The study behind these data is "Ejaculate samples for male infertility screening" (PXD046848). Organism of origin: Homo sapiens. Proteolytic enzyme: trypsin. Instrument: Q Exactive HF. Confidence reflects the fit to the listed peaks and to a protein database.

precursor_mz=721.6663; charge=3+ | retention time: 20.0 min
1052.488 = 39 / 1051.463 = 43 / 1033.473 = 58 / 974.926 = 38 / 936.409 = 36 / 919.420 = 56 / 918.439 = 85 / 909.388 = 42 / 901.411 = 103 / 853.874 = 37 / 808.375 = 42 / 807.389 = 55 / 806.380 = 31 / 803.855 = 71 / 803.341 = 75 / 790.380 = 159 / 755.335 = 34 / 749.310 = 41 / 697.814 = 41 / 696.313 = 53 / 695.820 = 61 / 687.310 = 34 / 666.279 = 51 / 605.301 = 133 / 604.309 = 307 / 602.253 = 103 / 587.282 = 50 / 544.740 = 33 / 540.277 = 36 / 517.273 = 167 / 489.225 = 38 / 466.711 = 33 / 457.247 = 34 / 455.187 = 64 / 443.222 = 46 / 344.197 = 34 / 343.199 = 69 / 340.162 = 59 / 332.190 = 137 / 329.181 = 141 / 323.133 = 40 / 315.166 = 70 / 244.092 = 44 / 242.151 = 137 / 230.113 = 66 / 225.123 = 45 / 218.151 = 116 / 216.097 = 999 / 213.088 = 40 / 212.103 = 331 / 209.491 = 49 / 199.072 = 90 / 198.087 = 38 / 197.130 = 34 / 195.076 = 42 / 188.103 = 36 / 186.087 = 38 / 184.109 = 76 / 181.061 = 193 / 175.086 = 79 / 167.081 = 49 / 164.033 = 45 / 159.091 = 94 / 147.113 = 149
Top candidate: SQIQTPNPNQDQWSGQNAK, carrying a sodium ion in place of a proton (+21.982 Da) at an undetermined site
Estimated probability: 0.90
From protein: Semenogelin-2 (SEMG2, Q02383)
Observed mass: 2161.977 Da
Assignments:
  147.113 y1
  159.091 immonium W
  184.109 PN-28 internal
  186.087 GQ internal
  188.103 a2
  198.087 b2-18
  199.072 b2-17
  212.103 PN internal
  216.097 b2
  218.151 y2
  230.113 QT internal
  242.151 QI internal
  315.166 y3-17
  329.181 b3
  332.190 y3
  340.162 PNQ internal
  343.199 IQT internal
  443.222 y4-17
  457.247 b4
  517.273 y5
  540.277 b5-18
  587.282 y6-17
  604.309 y6
  697.814 y12^2+
  790.380 y7
  803.341 y14^2+
  853.874 y15^2+
  901.411 y8-17
  909.388 y16-17^2+
  918.439 y8